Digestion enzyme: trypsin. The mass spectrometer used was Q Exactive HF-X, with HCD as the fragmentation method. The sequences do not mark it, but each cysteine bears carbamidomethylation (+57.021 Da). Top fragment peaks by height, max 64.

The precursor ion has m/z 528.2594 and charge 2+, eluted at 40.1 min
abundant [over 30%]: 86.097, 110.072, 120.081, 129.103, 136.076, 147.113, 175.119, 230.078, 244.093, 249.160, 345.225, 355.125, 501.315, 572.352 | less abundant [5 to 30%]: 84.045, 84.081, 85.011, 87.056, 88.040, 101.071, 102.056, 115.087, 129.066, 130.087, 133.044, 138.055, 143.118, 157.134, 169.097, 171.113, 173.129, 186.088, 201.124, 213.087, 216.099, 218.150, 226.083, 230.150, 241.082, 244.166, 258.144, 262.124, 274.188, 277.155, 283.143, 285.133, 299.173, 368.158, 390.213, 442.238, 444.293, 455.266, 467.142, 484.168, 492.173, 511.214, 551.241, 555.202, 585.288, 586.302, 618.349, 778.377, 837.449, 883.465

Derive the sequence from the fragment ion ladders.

The precursor m/z of 528.2594 at charge 2+ translates to a neutral mass of 1054.504 Da.

y series, reading in from the C-terminus, initial value water plus a proton (19.018):
y1 175.119: +156.101 = R
y2 274.188: +99.069 = V
y3 345.225: +71.037 = A
y4 444.293: +99.068 = V
y5 501.315: +57.022 = G
y6 572.352: +71.037 = A
Remainder from the last y ion to MH+: 483.16 = an open gap

The b series goes from the N-terminus, and its starting value is a proton (1.007):
b(n) 241.082: +240.075 = an open gap
b(n) 355.125: +114.043 = N
b(n) 484.168: +129.043 = E
b(n) 555.202: +71.034 = A

What the steps support is [240.075 Da]NEAGVAVR; they leave the rest open.

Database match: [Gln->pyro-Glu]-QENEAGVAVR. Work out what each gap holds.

The gap of 240.075 is [Gln->pyro-Glu]-QE, calculated 240.075.
Total: 1054.504 Da calculated, 1054.504 Da from the precursor.

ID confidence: secure, 99%
Labelled peaks: 175.119 (y1 +R); 274.188 (y2 +V); 345.225 (y3 +A); 444.293 (y4 +V); 501.315 (y5 +G); 572.352 (y6 +A); 241.082 (b2 +[Gln->pyro-Glu]-QE); 355.125 (b3 +N); 484.168 (b4 +E); 555.202 (b5 +A); 467.142 (b4-NH3); 84.045 (a1); 213.087 (a2); 299.173 (int AGVA); 87.056 (Imm-N); 101.071 (Imm-Q); 102.056 (Imm-E)